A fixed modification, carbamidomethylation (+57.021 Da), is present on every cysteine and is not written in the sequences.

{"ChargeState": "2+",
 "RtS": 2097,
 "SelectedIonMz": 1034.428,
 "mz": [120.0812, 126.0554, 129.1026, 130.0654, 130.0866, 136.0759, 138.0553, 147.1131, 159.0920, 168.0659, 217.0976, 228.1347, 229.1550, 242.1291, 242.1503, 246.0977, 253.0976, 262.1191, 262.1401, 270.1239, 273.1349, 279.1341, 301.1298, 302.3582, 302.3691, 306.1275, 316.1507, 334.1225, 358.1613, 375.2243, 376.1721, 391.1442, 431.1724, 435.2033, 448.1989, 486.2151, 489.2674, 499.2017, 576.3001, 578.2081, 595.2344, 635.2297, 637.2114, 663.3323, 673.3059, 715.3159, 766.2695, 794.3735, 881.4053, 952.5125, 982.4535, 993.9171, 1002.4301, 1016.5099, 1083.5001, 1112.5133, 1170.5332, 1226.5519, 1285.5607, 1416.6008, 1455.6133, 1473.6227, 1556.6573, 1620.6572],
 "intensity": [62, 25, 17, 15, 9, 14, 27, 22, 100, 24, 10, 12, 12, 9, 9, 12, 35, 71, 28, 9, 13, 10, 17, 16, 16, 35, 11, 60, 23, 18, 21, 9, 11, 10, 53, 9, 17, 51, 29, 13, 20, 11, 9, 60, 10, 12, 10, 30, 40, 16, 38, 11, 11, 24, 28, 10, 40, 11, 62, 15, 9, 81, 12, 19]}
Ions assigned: y1 +K at 147.1131; y2 +D at 262.1401; y3 +L at 375.2243; y4 +N at 489.2674; y5 +S at 576.3001; y6 +S at 663.3323; y7 +M at 794.3735; y8 +S at 881.4053; y9 +T at 982.4535; y10 +T at 1083.5001; y11 +S at 1170.5332; y12 +D at 1285.5607; y13 +M at 1416.6008; y14 +G at 1473.6227; y15 +M[+15.9949] at 1620.6572; b2 +FN at 262.1191; b3 +W at 448.1989; b4 +M[+15.9949] at 595.2344; y1-H2O at 129.1026; y1-NH3 at 130.0866; y14-H2O at 1455.6133; y15-CH4SO at 1556.6573; b3-NH3 at 431.1724; b4-NH3 at 578.2081; b5-NH3 at 635.2297; b6-NH3 at 766.2695; precursor-CH4SO^2 at 1002.4301; internal-NL at 228.1347; internal-NW-CO at 273.1349; internal-NW at 301.1298; internal-WM[+15.9949]-CO at 306.1275; internal-WM[+15.9949] at 334.1225; internal-WM[+15.9949]G at 391.1442; Imm-F at 120.0812; Imm-W at 159.0920
Matches:
#1 FNWM[+15.9949]GMDSTTSMSSNLDK (almost certain, 99%)
Modifications: oxidation on M4
Molecular formula: C85H130N22O32S3
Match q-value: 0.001
Stretches of unproven order: F1-N2

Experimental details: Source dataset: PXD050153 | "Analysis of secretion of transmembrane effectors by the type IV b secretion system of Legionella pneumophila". Material from Legionella pneumophila was analysed. The proteins had been digested by trypsin. Which instrument and fragmentation? Q Exactive and HCD.